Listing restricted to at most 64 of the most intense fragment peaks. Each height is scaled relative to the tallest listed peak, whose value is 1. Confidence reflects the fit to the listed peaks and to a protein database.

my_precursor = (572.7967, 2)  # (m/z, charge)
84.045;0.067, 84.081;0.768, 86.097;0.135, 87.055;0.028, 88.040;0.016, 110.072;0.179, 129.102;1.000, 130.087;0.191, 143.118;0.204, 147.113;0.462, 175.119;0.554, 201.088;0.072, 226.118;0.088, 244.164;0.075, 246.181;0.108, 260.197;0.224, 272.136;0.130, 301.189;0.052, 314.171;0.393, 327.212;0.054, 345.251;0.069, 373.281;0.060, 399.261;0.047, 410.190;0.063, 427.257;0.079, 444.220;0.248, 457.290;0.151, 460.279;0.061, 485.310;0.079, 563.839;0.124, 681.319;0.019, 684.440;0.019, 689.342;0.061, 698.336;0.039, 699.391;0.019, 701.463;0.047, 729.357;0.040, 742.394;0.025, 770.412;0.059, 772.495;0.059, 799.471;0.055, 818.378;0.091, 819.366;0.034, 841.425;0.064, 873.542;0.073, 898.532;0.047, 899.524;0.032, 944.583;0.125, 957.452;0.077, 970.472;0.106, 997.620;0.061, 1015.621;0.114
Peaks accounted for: 84.05 (immonium E-H2O) | 143.12 (a2) | 175.12 (y1) | 272.14 (y4-H2O²⁺) | 327.21 (b3) | 689.34 (y5) | 818.38 (y6) | 841.43 (b7) | 957.45 (y7-NH3) | 970.47 (b8)
Possible peptides:
1. AVREQWAER, 95%
Mods: none
Chemical formula: C49H77N17O15
Error: +0.3 ppm
Share of listed intensity explained: 20%
Organism: Mus musculus
Precursor neutral mass: 1143.579 Da
Order taken from the database: A1-R3, Q5-A7
Likely co-fragmented peptide: KAATALKDVVK (2+, m/z 572.36): 147.11 (y1) | 246.18 (y2) | 345.25 (y3) | 460.28 (y4) | 684.44 (b7) | 772.50 (y7) | 799.47 (b8) | 873.54 (y8) | 898.53 (b9)

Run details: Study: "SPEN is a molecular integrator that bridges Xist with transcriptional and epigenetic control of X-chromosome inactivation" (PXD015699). Source species: Mus musculus. Conditions of this sample: material: nuclear extract; extract: GFP-trap immunoprecipitate. enzyme=trypsin. Measured on Q Exactive HF-X (HCD).